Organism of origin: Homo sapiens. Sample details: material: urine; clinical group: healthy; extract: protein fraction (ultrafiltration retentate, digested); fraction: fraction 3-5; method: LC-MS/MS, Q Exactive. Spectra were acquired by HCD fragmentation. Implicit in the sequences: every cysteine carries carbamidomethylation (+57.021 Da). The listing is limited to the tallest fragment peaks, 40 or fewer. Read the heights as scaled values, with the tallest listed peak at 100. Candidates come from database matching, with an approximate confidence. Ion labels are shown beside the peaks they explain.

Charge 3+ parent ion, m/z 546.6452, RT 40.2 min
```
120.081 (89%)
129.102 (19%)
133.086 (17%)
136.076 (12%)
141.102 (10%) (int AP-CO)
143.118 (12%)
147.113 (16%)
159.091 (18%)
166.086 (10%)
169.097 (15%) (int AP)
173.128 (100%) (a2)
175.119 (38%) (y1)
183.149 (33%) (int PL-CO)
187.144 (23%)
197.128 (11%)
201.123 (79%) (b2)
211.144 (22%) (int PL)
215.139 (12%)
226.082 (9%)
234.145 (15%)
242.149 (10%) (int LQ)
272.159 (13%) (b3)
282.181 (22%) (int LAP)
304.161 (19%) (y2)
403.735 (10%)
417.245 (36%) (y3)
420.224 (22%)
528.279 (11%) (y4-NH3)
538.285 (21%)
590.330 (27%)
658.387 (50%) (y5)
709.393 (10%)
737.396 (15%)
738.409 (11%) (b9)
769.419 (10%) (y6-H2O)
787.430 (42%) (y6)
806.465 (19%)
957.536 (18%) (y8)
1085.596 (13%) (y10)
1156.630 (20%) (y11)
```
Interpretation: SLAPLAGAGLELQLER
Chance of being right: 99%
PTMs: none | Backbone bonds with an ion: 11 of 15 | From protein: Protein HEG homolog 1 (HEG1, Q9ULI3) | Residues: 43-58 | Protein's organism: Homo sapiens | Observed mass: 1636.914 Da